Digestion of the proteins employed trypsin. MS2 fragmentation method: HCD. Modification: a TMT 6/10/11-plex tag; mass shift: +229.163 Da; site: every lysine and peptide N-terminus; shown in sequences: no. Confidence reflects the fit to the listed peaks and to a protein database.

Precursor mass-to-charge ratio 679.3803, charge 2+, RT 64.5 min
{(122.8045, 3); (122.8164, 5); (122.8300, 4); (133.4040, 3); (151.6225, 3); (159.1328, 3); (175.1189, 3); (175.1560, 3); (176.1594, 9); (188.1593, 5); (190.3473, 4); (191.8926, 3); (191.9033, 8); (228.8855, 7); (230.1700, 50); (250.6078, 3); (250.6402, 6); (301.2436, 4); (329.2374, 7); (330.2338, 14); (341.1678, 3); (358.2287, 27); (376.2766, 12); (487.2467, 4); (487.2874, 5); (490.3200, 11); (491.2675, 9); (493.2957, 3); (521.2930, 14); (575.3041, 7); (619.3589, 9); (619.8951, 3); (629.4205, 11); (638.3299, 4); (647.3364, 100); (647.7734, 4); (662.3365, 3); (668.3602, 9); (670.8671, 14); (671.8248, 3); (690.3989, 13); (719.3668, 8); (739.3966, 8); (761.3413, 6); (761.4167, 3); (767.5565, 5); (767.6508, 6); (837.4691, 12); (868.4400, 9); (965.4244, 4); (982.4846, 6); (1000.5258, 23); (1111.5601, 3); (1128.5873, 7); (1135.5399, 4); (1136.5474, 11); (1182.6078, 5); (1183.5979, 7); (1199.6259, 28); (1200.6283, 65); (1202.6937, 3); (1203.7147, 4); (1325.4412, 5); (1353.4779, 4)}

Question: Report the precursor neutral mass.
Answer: The expression (m/z − 1.00728) × 2 evaluates to 1356.746 Da.

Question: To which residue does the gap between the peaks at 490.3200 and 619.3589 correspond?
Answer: Difference 129.0389, in line with glutamate (E) (residue mass 129.0426).

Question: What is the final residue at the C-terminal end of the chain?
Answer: Residue: lysine (K).

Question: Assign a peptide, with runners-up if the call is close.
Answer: QYFAENK
Confidence: 0.99

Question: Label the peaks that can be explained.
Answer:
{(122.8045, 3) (none); (122.8164, 5) (none); (122.8300, 4) (none); (133.4040, 3) (none); (151.6225, 3) (none); (159.1328, 3) (none); (175.1189, 3) (none); (175.1560, 3) (none); (176.1594, 9) (none); (188.1593, 5) (none); (190.3473, 4) (none); (191.8926, 3) (none); (191.9033, 8) (none); (228.8855, 7) (none); (230.1700, 50) (cleaved tag); (250.6078, 3) (none); (250.6402, 6) (none); (301.2436, 4) (none); (329.2374, 7) (none); (330.2338, 14) (a1); (341.1678, 3) (none); (358.2287, 27) (b1); (376.2766, 12) (y1); (487.2467, 4) (none); (487.2874, 5) (none); (490.3200, 11) (y2); (491.2675, 9) (none); (493.2957, 3) (a2); (521.2930, 14) (b2); (575.3041, 7) (none); (619.3589, 9) (y3); (619.8951, 3) (none); (629.4205, 11) (none); (638.3299, 4) (none); (647.3364, 100) (none); (647.7734, 4) (none); (662.3365, 3) (none); (668.3602, 9) (b3); (670.8671, 14) (parent-NH3++); (671.8248, 3) (none); (690.3989, 13) (y4); (719.3668, 8) (none); (739.3966, 8) (b4); (761.3413, 6) (none); (761.4167, 3) (none); (767.5565, 5) (none); (767.6508, 6) (none); (837.4691, 12) (y5); (868.4400, 9) (b5); (965.4244, 4) (none); (982.4846, 6) (b6); (1000.5258, 23) (y6); (1111.5601, 3) (none); (1128.5873, 7) (none); (1135.5399, 4) (none); (1136.5474, 11) (none); (1182.6078, 5) (none); (1183.5979, 7) (none); (1199.6259, 28) (none); (1200.6283, 65) (none); (1202.6937, 3) (none); (1203.7147, 4) (none); (1325.4412, 5) (none); (1353.4779, 4) (none)}

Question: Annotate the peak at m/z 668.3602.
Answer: The signal at m/z 668.3602 is annotated b3: the first 3 residues (QYF), charge 1+.

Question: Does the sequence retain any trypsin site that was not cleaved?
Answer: No, none.